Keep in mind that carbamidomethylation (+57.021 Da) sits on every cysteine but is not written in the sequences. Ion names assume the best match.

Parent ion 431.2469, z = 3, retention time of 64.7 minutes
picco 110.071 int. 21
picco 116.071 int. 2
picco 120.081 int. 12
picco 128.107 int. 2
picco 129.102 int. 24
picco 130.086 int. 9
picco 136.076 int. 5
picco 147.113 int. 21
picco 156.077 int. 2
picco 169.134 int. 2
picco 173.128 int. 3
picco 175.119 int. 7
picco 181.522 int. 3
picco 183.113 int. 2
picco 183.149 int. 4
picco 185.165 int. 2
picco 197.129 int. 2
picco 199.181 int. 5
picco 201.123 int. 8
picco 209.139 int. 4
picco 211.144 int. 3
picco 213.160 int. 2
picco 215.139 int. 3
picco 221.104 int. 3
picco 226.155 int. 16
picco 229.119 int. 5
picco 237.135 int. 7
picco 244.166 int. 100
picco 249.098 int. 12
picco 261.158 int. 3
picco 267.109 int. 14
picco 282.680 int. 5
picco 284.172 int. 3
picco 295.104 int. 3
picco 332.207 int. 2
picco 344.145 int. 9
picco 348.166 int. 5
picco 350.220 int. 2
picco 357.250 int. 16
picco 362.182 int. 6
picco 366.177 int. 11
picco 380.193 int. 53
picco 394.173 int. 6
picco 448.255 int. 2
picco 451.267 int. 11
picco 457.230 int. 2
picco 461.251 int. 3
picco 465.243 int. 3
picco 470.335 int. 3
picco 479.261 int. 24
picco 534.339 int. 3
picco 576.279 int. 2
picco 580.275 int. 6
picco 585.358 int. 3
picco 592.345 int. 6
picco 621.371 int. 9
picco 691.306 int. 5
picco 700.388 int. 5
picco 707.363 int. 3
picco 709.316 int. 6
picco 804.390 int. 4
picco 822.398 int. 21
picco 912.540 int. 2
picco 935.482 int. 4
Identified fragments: 147.113 y1 +K; 244.166 y2 +P; 357.250 y3 +I; 470.335 y4 +I; 585.358 y5 +D; 700.388 y6 +D; 912.540 y8 +VI; 380.193 b3 +LEH; 479.261 b4 +V; 592.345 b5 +I; 822.398 b7 +DD; 935.482 b8 +I; 129.102 y1-H2O; 130.086 y1-NH3; 226.155 y2-H2O; 362.182 b3-H2O; 461.251 b4-H2O; 804.390 b7-H2O; 215.139 a2; 451.267 a4; 183.149 internal IP-CO; 185.165 internal VI-CO; 201.123 internal ID-CO; 209.139 internal HV-CO; 211.144 internal IP; 213.160 internal VI; 229.119 internal ID; 237.135 internal HV; 249.098 internal EH-H2O; 267.109 internal EH; 344.145 internal IDD; 348.166 internal EHV-H2O; 350.220 internal HVI; 366.177 internal EHV; 457.230 internal IDDI; 465.243 internal HVID; 110.071 imm(H)
Proposed sequence: LEHVIDDIIPK (secure, 99%)
PTMs: none; Mass error: +0.4 ppm; Share of listed intensity explained: 80%; Bond coverage: 8 of 10; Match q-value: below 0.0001; Protein: Cell cycle regulator protein (TGME49_221490, S8FB03); Taxon: Toxoplasma gondii; Residues the ladder does not order: L1-H3

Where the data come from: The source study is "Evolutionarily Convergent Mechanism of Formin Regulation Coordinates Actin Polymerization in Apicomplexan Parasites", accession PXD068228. The sample was obtained from Toxoplasma gondii ME49. Recorded for this sample: strain: ME49; extract: in-gel tryptic digest. The proteins were cleaved with trypsin. Run on Orbitrap Eclipse.